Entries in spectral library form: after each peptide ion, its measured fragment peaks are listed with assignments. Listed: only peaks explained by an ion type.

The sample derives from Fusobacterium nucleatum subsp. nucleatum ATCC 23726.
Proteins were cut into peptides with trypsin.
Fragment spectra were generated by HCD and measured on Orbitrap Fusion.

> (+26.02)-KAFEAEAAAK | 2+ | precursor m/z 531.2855
120.079	12	imm. F
127.122	22	a1
129.101	100	y1-H2O
130.085	42	y1-NH3
130.106	8	y1-H2O isotope
147.111	98	y1
155.116	42	b1
200.139	10	y2-H2O
218.148	46	y2
289.188	14	y3
360.223	18	y4
485.240	12	b4-NH3
502.259	8	b4
522.769	65	p-NH3++
556.281	10	b5-NH3
560.296	12	y6
573.295	7	b5
685.314	24	b6-NH3
689.346	12	y7
702.340	24	b6
756.360	26	b7-NH3
773.375	29	b7
827.376	9	b8-NH3
836.403	34	y8
844.405	20	b8
907.438	29	y9
Estimated probability: 0.90

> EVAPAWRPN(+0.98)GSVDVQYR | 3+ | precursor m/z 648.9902
201.124	100	a2
229.118	38	b2
549.271	48	y14+++
565.306	62	y4
680.348	34	y5
739.357	66	y12++
774.884	86	y13++
823.406	98	y14++
858.932	78	y15++
923.456	85	y8
1135.546	38	y10
Estimated probability: 0.98